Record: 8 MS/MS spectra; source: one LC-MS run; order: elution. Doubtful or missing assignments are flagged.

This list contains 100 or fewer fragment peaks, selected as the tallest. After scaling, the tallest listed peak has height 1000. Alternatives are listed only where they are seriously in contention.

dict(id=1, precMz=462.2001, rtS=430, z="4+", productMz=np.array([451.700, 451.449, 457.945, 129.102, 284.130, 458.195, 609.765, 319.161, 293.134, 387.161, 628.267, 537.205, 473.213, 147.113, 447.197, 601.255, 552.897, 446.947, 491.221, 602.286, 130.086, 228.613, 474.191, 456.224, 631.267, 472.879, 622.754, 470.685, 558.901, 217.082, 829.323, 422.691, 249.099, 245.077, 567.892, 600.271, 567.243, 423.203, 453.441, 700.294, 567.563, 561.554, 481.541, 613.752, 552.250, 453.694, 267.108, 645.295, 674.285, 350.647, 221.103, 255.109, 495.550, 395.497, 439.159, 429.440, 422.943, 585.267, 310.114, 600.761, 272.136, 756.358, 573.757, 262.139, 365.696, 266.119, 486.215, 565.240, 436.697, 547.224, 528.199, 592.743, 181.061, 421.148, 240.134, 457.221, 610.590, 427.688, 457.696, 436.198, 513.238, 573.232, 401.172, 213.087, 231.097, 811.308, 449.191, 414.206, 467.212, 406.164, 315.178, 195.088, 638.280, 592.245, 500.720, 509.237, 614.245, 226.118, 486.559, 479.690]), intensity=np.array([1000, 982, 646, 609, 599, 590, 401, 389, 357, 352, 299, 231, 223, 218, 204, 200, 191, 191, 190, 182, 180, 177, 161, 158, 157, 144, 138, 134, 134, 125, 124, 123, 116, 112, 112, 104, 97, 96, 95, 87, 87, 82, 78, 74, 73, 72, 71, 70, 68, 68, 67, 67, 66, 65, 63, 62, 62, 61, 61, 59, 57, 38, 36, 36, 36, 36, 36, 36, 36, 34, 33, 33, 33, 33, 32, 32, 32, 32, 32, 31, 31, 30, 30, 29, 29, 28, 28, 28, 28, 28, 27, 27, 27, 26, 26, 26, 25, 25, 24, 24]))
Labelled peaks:
| m/z | ion |
|---|---|
| 457.945 | precursor-NH3++++ |
| 129.102 | y1-H2O |
| 284.130 | y5-H2O++ |
| 458.195 | y11+++ |
| 319.161 | y3 |
| 293.134 | y5++ |
| 387.161 | b3 |
| 628.267 | b5-NH3 |
| 537.205 | y9++ |
| 147.113 | y1 |
| 601.255 | y10++ |
| 130.086 | y1-NH3 |
| 228.613 | y4++ |
| 474.191 | b4 |
| 456.224 | y4 |
| 631.267 | b10++ |
| 622.754 | b10-NH3++ |
| 470.685 | y8-H2O++ |
| 217.082 | internal DE-CO |
| 829.323 | y7 |
| 249.099 | internal EH-H2O |
| 245.077 | internal DE |
| 567.243 | y5-H2O |
| 700.294 | y6 |
| 267.108 | internal EH |
| 645.295 | b5 |
| 350.647 | y6++ |
| 255.109 | b2-NH3 |
| 439.159 | internal DEHG |
| 585.267 | y5 |
| 310.114 | internal HGD |
| 272.136 | b2 |
| 756.358 | b6-NH3 |
| 573.757 | b9++ |
| 262.139 | y2 |
| 565.240 | b9-NH3++ |
| 528.199 | y9-H2O++ |
| 592.743 | y10-NH3++ |
| 457.696 | precursor-H2O++++ |
| 436.198 | b7-NH3++ |
| 401.172 | y10+++ |
| 811.308 | y7-H2O |
| 406.164 | y7-H2O++ |
| 195.088 | internal HG |
| 592.245 | y10-H2O++ |
| 500.720 | b8-NH3++ |
| 509.237 | b8++ |
| 479.690 | y8++ |
Shortlist:
1) DRDSK[+43.0058]KDEEDEHGDK (confidence 0.40)
2) [+43.0058]-DRDSKKDEEDEHGDK (confidence 0.35)
3) DRDSKK[+43.0058]DEEDEHGDK (confidence 0.20)
Source protein: Probable ATP-dependent RNA helicase DDX23 (DDX23, Q9BUQ8)

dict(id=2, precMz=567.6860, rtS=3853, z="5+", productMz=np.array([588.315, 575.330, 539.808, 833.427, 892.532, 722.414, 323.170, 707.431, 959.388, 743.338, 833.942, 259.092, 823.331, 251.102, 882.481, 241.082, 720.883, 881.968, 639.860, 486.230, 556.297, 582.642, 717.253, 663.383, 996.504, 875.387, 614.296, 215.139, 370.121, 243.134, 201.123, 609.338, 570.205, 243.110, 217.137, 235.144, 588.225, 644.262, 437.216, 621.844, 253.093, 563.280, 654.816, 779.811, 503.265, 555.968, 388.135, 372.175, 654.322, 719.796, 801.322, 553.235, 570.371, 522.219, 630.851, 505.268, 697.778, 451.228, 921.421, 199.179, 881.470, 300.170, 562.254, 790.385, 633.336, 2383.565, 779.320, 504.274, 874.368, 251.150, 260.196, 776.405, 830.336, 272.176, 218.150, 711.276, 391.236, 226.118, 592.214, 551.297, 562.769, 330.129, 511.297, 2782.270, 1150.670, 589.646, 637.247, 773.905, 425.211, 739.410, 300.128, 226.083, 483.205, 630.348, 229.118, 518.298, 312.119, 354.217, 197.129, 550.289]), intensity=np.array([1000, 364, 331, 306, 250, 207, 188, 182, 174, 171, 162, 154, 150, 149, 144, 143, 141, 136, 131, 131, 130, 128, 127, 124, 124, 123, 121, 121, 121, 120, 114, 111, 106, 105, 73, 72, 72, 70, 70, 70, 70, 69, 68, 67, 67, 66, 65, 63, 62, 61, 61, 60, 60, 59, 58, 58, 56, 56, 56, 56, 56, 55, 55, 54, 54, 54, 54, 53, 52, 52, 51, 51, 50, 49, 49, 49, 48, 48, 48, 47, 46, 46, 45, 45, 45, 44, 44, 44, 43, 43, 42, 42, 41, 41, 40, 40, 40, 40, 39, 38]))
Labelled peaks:
| m/z | ion |
|---|---|
| 588.315 | y17+++ |
| 575.330 | y12++ |
| 539.808 | y11++ |
| 323.170 | internal PPQ |
| 707.431 | y6 |
| 959.388 | b8 |
| 720.883 | y14++ |
| 881.968 | y17++ |
| 486.230 | internal PPQY |
| 717.253 | b6 |
| 614.296 | internal PPQYQ |
| 370.121 | internal EEE-H2O |
| 201.123 | y2-NH3 |
| 570.205 | b5-H2O |
| 588.225 | b5 |
| 555.968 | y16+++ |
| 388.135 | internal EEE |
| 372.175 | internal EEL |
| 570.371 | y5 |
| 630.851 | y13-NH3++ |
| 776.405 | y15-NH3++ |
| 830.336 | b7 |
| 218.150 | y2 |
| 330.129 | b3 |
| 511.297 | y10++ |
| 630.348 | y13-H2O++ |
| 312.119 | b3-H2O |
| 354.217 | y6++ |
Shortlist:
1) EAEEEELEIPPQYQAGGSGIHRPVAK (confidence 0.95)
2) EEAEEELEIPPQYQAGGSGIHRPVAK (confidence 0.05)
PTMs: none
Calculated monoisotopic mass: 2833.3883 Da
Mass error: +1.9 ppm
Matched intensity: 41%
Source protein: RRP12-like protein (RRP12, Q5JTH9)

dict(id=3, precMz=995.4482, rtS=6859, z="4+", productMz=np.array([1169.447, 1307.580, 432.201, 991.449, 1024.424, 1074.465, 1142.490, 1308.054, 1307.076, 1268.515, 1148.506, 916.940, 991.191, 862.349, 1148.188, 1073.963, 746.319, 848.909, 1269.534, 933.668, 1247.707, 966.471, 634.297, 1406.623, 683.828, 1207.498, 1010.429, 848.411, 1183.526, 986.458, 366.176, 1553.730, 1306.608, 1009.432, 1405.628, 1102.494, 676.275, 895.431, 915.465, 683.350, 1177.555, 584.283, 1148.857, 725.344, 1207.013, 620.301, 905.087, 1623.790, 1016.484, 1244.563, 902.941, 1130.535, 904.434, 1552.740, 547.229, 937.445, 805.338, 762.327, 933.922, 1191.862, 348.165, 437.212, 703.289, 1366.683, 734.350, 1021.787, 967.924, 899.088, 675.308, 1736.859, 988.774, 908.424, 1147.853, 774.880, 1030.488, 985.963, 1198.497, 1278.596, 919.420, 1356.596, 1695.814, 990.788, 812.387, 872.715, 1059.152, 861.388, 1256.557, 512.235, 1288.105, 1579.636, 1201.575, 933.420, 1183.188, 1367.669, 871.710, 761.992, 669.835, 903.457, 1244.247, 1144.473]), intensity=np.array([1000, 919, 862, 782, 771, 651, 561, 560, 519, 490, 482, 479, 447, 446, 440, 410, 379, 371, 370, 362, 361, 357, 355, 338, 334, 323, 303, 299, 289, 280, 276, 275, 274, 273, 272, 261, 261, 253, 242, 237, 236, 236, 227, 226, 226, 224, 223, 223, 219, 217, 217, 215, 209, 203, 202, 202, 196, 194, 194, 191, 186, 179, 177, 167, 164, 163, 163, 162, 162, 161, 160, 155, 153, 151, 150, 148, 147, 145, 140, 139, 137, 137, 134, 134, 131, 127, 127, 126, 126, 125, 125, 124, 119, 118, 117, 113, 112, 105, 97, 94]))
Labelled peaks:
| m/z | ion |
|---|---|
| 1169.447 | y8 |
| 1307.580 | y22++ 13C |
| 432.201 | y3 |
| 991.449 | precursor-NH3++++ 13C |
| 1024.424 | y17++ |
| 1074.465 | y18++ 13C |
| 1142.490 | y19++ |
| 1307.076 | y22++ |
| 1268.515 | y9 |
| 916.940 | b16++ |
| 991.191 | precursor-NH3++++ |
| 862.349 | y6 |
| 1148.188 | y29+++ 13C |
| 1073.963 | y18++ |
| 848.909 | b15++ 13C |
| 933.668 | y32++++ 13C |
| 966.471 | b17++ |
| 634.297 | b11++ |
| 683.828 | b12++ |
| 1010.429 | y7 13C |
| 848.411 | b15++ |
| 1183.526 | b31+++ 13C |
| 986.458 | b18-NH3++ |
| 366.176 | internal VEH |
| 1009.432 | y7 |
| 676.275 | y5 |
| 725.344 | b13-H2O++ |
| 1207.013 | y20++ |
| 1016.484 | b9 |
| 1130.535 | b10 |
| 904.434 | b25+++ |
| 547.229 | y4 |
| 937.445 | b26+++ |
| 762.327 | y19+++ 13C |
| 933.922 | y32++++ 13C2 |
| 348.165 | internal VEH-H2O |
| 703.289 | y10++ |
| 734.350 | b13++ |
| 675.308 | b12-NH3++ |
| 908.424 | b16-NH3++ |
| 1147.853 | y29+++ |
| 774.880 | b14-H2O++ |
| 1198.497 | y20-NH3++ |
| 1278.596 | b24-H2O++ |
| 1356.596 | y23++ |
| 1695.814 | b15 |
| 990.788 | b27+++ |
| 1059.152 | y27+++ |
| 1256.557 | y21++ |
| 1579.636 | y12 |
| 933.420 | y32++++ |
| 1183.188 | b31+++ |
| 871.710 | y22+++ |
| 761.992 | y19+++ |
Shortlist:
1) TFGTMHELVNHVTVEHVGGPEQSSHVC[+57.0215]FWEDC[+57.0215]PR (confidence 0.99)
PTMs: carbamidomethylation on C27 and carbamidomethylation on C32
Calculated monoisotopic mass: 3977.7672 Da
Mass error: -0.9 ppm
Matched intensity: 63%
Source protein: Zinc finger protein ZIC 5 (ZIC5, Q96T25)

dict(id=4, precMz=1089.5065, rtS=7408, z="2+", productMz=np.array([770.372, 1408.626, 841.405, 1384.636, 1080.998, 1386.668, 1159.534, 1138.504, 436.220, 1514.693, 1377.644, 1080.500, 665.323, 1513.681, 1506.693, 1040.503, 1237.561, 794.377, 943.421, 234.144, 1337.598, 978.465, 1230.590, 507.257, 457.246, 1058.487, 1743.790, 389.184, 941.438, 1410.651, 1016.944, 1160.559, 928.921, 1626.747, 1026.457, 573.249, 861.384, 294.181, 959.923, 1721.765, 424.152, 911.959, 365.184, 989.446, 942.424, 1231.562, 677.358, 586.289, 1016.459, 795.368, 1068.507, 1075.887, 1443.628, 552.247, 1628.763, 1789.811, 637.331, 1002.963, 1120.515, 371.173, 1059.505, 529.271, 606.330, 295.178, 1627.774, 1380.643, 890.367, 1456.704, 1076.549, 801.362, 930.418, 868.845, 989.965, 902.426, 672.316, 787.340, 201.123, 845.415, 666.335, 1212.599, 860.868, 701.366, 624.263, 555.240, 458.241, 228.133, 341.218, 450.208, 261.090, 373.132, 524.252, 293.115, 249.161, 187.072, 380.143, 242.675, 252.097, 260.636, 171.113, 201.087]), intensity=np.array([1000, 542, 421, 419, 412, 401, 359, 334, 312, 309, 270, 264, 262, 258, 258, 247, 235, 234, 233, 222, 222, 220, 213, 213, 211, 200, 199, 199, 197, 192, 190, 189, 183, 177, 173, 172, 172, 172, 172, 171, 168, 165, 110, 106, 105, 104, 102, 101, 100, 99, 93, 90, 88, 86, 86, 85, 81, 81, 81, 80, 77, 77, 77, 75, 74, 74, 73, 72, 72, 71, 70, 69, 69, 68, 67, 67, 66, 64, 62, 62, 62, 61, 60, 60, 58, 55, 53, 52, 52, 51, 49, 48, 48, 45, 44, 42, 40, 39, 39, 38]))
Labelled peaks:
| m/z | ion |
|---|---|
| 770.372 | y6 |
| 1408.626 | b11 |
| 841.405 | y7 |
| 1384.636 | y11 |
| 1080.998 | precursor-NH3++ |
| 1138.504 | y9 |
| 1514.693 | y12 13C |
| 1080.500 | precursor-H2O++ |
| 665.323 | b5 |
| 1513.681 | y12 |
| 1040.503 | b8 |
| 1237.561 | y10 |
| 794.377 | b6 |
| 1337.598 | b10 |
| 978.465 | y8 |
| 457.246 | y3 |
| 389.184 | b3 |
| 941.438 | b7 |
| 1016.944 | y16-NH3++ |
| 1626.747 | y13 |
| 861.384 | b14++ |
| 294.181 | y2 |
| 959.923 | y15++ |
| 1721.765 | b14 |
| 424.152 | internal MEY |
| 586.289 | y4 |
| 1016.459 | b16++ |
| 552.247 | b4 |
| 1789.811 | y14 |
| 371.173 | b3-H2O |
| 1380.643 | a11 |
| 624.263 | internal PSEYF |
| 261.090 | internal ME |
| 524.252 | a4 |
| 293.115 | internal EY |
| 380.143 | internal SEY |
Shortlist:
1) KMEYLEFVC[+57.0215]HAPSEYFK (confidence 0.99)
PTMs: carbamidomethylation on C9
Calculated monoisotopic mass: 2176.9962 Da
Mass error: +1.0 ppm
Matched intensity: 52%
Source protein: GATA zinc finger domain-containing protein 1 (GATAD1, Q8WUU5)

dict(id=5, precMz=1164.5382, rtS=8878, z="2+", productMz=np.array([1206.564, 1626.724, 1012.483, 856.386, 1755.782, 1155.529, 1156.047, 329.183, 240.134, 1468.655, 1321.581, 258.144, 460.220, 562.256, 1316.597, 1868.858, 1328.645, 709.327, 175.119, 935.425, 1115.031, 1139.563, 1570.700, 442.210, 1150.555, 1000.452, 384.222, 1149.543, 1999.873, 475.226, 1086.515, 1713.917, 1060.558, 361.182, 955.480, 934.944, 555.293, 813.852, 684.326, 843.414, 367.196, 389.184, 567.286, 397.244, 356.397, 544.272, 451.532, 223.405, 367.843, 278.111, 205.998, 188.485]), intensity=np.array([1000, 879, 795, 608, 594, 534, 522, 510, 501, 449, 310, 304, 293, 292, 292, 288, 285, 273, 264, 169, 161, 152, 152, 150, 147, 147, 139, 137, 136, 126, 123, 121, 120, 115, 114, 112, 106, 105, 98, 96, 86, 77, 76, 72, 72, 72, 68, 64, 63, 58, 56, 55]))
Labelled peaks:
| m/z | ion |
|---|---|
| 1206.564 | y11 |
| 1626.724 | y15 |
| 1012.483 | y9 |
| 856.386 | y7 |
| 1755.782 | y16 |
| 1155.529 | precursor-H2O++ |
| 329.183 | b4 |
| 240.134 | b3-H2O |
| 1468.655 | y13 |
| 1321.581 | y12 |
| 258.144 | b3 |
| 460.220 | b5 |
| 562.256 | y5 |
| 1316.597 | b13 |
| 1868.858 | y17 |
| 709.327 | y6 |
| 175.119 | y1 |
| 442.210 | b5-H2O |
| 1150.555 | y10 13C |
| 1000.452 | y18++ |
| 1149.543 | y10 |
| 1999.873 | y18 |
| 475.226 | y4 |
| 361.182 | y3 |
| 934.944 | y17++ |
| 555.293 | b6-H2O |
| 684.326 | b7-H2O |
Shortlist:
1) GTVAMLEGTFDGHGVFFSNGER (confidence 0.99)
PTMs: none
Calculated monoisotopic mass: 2327.0641 Da
Mass error: -1.0 ppm
Matched intensity: 75%
Source protein: Cytochrome P450 2S1 (CYP2S1, Q96SQ9)

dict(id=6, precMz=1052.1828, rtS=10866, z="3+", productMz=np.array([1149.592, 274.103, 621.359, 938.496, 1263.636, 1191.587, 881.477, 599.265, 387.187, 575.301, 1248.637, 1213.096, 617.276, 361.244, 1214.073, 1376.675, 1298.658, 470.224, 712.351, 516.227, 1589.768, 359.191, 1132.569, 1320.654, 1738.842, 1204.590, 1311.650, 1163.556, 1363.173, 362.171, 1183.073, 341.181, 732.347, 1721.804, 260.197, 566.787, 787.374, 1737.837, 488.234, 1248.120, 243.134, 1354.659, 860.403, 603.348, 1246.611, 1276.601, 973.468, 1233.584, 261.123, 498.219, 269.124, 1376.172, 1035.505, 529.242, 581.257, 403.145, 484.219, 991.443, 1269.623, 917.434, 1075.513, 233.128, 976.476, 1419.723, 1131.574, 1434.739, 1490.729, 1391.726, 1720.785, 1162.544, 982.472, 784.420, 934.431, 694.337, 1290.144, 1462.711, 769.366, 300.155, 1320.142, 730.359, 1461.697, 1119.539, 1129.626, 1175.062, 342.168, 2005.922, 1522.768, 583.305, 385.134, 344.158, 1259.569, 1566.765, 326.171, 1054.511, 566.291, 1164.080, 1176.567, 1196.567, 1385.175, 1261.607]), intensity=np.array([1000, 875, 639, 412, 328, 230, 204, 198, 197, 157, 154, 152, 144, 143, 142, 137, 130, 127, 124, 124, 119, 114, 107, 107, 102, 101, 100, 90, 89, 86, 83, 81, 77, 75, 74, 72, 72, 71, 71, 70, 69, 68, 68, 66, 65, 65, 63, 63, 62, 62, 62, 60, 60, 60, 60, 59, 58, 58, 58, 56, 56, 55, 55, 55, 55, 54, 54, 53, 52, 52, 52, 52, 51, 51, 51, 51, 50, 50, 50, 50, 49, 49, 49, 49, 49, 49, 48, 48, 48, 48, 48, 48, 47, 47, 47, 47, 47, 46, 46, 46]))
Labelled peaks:
| m/z | ion |
|---|---|
| 1149.592 | y10 |
| 274.103 | b3 |
| 621.359 | y5 |
| 938.496 | y8 |
| 1263.636 | y11 |
| 881.477 | y7 |
| 599.265 | b6-H2O |
| 387.187 | b4 |
| 575.301 | y10++ |
| 1213.096 | y20++ |
| 617.276 | b6 |
| 361.244 | y3 |
| 1376.675 | y23-NH3++ 13C |
| 712.351 | b7-H2O |
| 516.227 | b5 |
| 1589.768 | b14 |
| 359.191 | a4 |
| 1132.569 | y10-NH3 |
| 1320.654 | y22++ 13C |
| 1204.590 | y20-NH3++ |
| 1311.650 | y22-NH3++ |
| 362.171 | internal PYT |
| 260.197 | y2 |
| 566.787 | y10-NH3++ |
| 787.374 | b8 |
| 488.234 | a5 |
| 243.134 | internal LE |
| 603.348 | y5-H2O |
| 1246.611 | y11-NH3 |
| 261.123 | internal PY |
| 498.219 | b5-H2O |
| 269.124 | internal PNG |
| 1376.172 | y23-NH3++ |
| 1035.505 | y9-NH3 |
| 529.242 | internal PNGPY |
| 1269.623 | y21++ |
| 233.128 | internal PY-CO |
| 1131.574 | y10-H2O |
| 1434.739 | y12 |
| 1720.785 | b15 |
| 784.420 | y6 |
| 1462.711 | b13 13C |
| 769.366 | b8-H2O |
| 300.155 | internal DAL |
| 1320.142 | y22++ |
| 730.359 | b7 |
| 1461.697 | b13 |
| 2005.922 | b17 |
| 344.158 | internal PYT-H2O |
| 1054.511 | y17++ |
| 566.291 | y10-H2O++ |
Shortlist:
1) SDALETLGFLNHYQMK[+43.0058]NPNGPYPYTLK (confidence 0.99)
PTMs: carbamylation on K16
Calculated monoisotopic mass: 3153.5230 Da
Mass error: +1.1 ppm
Matched intensity: 68%
Source protein: Heterogeneous nuclear ribonucleoprotein L (HNRNPL, P14866)

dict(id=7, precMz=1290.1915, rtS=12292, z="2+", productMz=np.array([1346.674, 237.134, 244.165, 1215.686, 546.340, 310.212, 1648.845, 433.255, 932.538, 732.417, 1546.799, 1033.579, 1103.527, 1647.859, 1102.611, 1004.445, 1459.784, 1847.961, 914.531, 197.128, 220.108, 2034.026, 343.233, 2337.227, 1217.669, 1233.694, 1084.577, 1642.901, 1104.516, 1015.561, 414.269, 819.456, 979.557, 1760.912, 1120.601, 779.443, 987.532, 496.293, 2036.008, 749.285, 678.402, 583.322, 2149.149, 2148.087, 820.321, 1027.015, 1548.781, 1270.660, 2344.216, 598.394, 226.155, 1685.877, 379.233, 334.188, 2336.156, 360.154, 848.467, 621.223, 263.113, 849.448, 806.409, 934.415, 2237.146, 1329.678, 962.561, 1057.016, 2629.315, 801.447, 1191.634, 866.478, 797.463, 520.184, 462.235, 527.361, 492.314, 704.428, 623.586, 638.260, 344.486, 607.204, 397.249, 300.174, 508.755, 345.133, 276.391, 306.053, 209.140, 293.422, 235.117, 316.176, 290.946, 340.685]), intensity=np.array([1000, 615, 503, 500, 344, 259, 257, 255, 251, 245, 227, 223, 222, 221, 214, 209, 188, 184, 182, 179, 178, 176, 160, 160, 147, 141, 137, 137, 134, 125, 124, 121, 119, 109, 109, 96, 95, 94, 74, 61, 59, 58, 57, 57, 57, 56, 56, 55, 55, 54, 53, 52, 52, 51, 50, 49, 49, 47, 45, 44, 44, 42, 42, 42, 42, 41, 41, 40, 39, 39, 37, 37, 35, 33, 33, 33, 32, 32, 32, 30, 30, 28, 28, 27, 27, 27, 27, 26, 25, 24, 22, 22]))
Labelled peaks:
| m/z | ion |
|---|---|
| 1346.674 | y12 |
| 237.134 | b2 |
| 244.165 | y2 |
| 1215.686 | b11-H2O |
| 546.340 | b5 |
| 310.212 | internal PVI |
| 433.255 | b4 |
| 932.538 | b8 |
| 732.417 | b6 |
| 1546.799 | y14 |
| 1033.579 | b9 |
| 1647.859 | y15 |
| 1102.611 | b10-H2O |
| 1459.784 | y13 |
| 1847.961 | y17 |
| 914.531 | b8-H2O |
| 197.128 | internal PV |
| 2034.026 | y18 |
| 343.233 | y3 |
| 1233.694 | b11 |
| 1015.561 | b9-H2O |
| 414.269 | y4 |
| 819.456 | b7 |
| 1760.912 | y16 |
| 1120.601 | b10 |
| 987.532 | y9 |
| 496.293 | internal PVIW |
| 2036.008 | b18-NH3 |
| 583.322 | internal PVIWS |
| 2148.087 | b19-H2O |
| 1027.015 | b18++ |
| 598.394 | y6 |
| 226.155 | y2-H2O |
| 334.188 | b3 |
| 360.154 | internal PFD |
| 2237.146 | b20 |
| 801.447 | b7-H2O |
| 520.184 | internal PFDC[+57.0215] |
| 527.361 | y5 |
| 704.428 | a6 |
| 397.249 | y4-NH3 |
| 209.140 | a2 |
| 235.117 | internal HP |
| 316.176 | b3-H2O |
Shortlist:
1) VHPVIWSLTSLPFDC[+57.0215]TQALAVPK (confidence 0.99)
PTMs: carbamidomethylation on C15
Calculated monoisotopic mass: 2578.3618 Da
Mass error: +2.6 ppm
Matched intensity: 70%
Source protein: Cleavage and polyadenylation specificity factor subunit 1 (CPSF1, Q10570)

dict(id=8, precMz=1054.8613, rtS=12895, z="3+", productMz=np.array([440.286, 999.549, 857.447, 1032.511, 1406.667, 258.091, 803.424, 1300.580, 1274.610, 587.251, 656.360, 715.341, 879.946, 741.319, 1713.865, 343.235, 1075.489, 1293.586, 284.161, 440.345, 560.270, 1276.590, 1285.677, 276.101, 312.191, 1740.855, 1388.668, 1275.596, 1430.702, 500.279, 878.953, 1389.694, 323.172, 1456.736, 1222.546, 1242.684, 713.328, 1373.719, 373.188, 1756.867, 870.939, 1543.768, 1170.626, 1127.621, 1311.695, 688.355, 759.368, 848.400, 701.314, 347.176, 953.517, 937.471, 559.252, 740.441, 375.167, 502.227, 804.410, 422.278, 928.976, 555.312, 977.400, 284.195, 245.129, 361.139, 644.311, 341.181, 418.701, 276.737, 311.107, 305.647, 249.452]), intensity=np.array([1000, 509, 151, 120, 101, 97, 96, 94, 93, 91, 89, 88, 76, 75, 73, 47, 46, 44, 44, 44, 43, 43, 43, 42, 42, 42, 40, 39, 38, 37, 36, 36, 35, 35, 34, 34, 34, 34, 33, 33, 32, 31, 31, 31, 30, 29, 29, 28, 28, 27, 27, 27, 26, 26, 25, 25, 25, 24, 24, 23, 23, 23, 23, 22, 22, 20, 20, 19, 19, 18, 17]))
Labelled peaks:
| m/z | ion |
|---|---|
| 440.286 | y4 |
| 999.549 | y9 |
| 1406.667 | b14 |
| 258.091 | b3-H2O |
| 803.424 | y7 |
| 587.251 | internal PVSGMD |
| 656.360 | y6 |
| 343.235 | y3 |
| 1075.489 | b11 |
| 1293.586 | b13 |
| 284.161 | internal PVS |
| 560.270 | internal PVFTD |
| 1276.590 | b13-NH3 |
| 1285.677 | y11 |
| 276.101 | b3 |
| 1388.668 | b14-H2O |
| 1275.596 | b13-H2O |
| 500.279 | y9++ |
| 878.953 | y16++ |
| 1456.736 | y13-NH3 |
| 1222.546 | b12 |
| 373.188 | internal PFQ |
| 1756.867 | y16 |
| 1543.768 | y14-NH3 |
| 347.176 | a4 |
| 375.167 | b4 |
| 502.227 | internal PFQE |
| 422.278 | y4-H2O |
| 555.312 | y5 |
| 245.129 | internal PF |
| 341.181 | internal PVSG |
Shortlist:
1) GSMVGPFQEAAFALPVSGMDK[+43.0058]PVFTDPPVK (confidence 0.90)
PTMs: carbamylation on K21
Calculated monoisotopic mass: 3161.5566 Da
Mass error: +1.7 ppm
Matched intensity: 63%
Source protein: Peptidyl-prolyl cis-trans isomerase NIMA-interacting 4 (PIN4, Q9Y237)

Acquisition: Derived from Homo sapiens. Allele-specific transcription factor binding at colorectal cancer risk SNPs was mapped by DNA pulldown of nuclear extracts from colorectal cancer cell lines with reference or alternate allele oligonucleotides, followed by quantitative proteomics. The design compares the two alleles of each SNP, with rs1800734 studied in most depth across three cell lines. Sample details: strain: LoVo. The digest was prepared with trypsin. Fragmentation mode: HCD.